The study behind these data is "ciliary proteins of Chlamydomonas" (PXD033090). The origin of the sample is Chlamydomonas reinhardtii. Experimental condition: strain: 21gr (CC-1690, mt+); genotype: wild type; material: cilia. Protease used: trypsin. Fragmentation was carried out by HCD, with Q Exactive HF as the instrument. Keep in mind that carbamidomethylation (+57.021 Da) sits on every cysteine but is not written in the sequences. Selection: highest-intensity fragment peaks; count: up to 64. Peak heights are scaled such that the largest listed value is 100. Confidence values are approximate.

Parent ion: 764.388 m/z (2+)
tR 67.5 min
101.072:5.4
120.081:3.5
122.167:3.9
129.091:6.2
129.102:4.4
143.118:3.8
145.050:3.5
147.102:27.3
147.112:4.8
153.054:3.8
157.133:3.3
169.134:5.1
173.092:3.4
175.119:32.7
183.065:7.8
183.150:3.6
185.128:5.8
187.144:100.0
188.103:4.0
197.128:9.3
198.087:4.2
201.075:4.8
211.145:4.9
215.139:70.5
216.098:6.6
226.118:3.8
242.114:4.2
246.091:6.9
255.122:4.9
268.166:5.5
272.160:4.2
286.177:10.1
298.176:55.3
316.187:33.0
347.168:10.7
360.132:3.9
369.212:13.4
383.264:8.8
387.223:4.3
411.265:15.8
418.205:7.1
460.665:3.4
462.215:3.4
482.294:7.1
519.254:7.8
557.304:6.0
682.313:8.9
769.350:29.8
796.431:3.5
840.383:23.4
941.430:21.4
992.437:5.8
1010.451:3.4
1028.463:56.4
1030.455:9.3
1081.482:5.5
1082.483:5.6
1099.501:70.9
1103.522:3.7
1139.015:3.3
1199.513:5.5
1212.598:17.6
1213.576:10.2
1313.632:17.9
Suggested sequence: TLTIASTASYTAGDR
Confidence: very strong
Formula: C64H106N18O25
Monoisotopic mass: 1526.7577 Da
Cleavages seen: 12 of 14
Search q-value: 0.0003
Neutral mass: 1526.761 Da
Termini: one end was not made by the enzyme
Fragment ions: 157.133 (IA-CO internal), 173.092 (TA internal), 175.119 (y1), 185.128 (IA internal), 187.144 (a2), 197.128 (b2-H2O), 215.139 (b2), 268.166 (TIA-H2O internal), 272.160 (IAS internal), 286.177 (TIA internal), 298.176 (b3-H2O), 316.187 (b3), 347.168 (y3), 411.265 (b4-H2O), 418.205 (y4), 462.215 (y9-H2O++), 482.294 (b5-H2O), 519.254 (y5), 682.313 (y6), 769.350 (y7), 840.383 (y8), 941.430 (y9), 1010.451 (y10-H2O), 1028.463 (y10), 1081.482 (y11-H2O), 1082.483 (y11-NH3), 1099.501 (y11), 1212.598 (y12), 1313.632 (y13)